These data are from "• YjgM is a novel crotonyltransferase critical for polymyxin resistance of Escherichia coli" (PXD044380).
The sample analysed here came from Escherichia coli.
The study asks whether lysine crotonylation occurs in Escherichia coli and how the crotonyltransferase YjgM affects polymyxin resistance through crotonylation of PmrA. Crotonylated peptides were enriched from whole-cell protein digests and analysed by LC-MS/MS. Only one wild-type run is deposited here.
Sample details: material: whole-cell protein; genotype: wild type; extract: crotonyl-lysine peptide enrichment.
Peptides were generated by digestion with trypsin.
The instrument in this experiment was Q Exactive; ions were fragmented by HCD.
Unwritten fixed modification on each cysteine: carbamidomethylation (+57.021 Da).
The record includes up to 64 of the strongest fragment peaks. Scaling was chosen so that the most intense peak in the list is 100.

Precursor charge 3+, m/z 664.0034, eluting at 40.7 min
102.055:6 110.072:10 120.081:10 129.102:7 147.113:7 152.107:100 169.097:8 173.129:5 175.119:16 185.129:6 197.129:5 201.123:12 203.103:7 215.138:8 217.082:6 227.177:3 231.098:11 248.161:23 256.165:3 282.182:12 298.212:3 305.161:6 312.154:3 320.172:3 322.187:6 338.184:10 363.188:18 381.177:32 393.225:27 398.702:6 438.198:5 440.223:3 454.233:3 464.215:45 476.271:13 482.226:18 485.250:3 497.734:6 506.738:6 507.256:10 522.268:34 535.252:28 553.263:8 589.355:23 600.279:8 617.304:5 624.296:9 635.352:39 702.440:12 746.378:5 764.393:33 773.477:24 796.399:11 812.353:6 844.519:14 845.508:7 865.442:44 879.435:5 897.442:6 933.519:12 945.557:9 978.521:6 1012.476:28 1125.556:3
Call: VTHFDK[Crotonyl]TDITELEAFR (good)
PTMs: crotonylation on K6; Formula: C90H136N22O29; Calculated monoisotopic mass: 1988.9844 Da; Error: +2.0 ppm; Backbone bonds with an ion: 14 of 15; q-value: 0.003; Protein: Dihydrolipoyllysine-residue acetyltransferase component of pyruvate dehydrogenase complex (aceF, P06959); Organism: Escherichia coli; Measured neutral mass: 1988.988 Da; Peptide ends: one end was not made by the enzyme
Annotation: 102.055 is E immonium | 110.072 is H immonium | 120.081 is F immonium | 173.129 is a(2) | 175.119 is y(1) | 197.129 is int. IT-18 | 201.123 is b(2) | 203.103 is int. TE-28 | 215.138 is int. IT | 217.082 is int. TD | 231.098 is int. TE | 305.161 is y(2)-17 | 312.154 is int. DK[Crotonyl] | 320.172 is b(3)-18 | 322.187 is y(2) | 338.184 is b(3) | 393.225 is y(3) | 398.702 is b(6)(2+) | 440.223 is b(7)-18(2+) | 485.250 is b(4) | 497.734 is b(8)-18(2+) | 506.738 is b(8)(2+) | 522.268 is y(4) | 600.279 is b(5) | 635.352 is y(5) | 746.378 is y(6)-18 | 764.393 is y(6) | 796.399 is b(6) | 865.442 is y(7) | 879.435 is b(7)-18 | 897.442 is b(7) | 978.521 is y(8) | 1012.476 is b(8) | 1125.556 is b(9)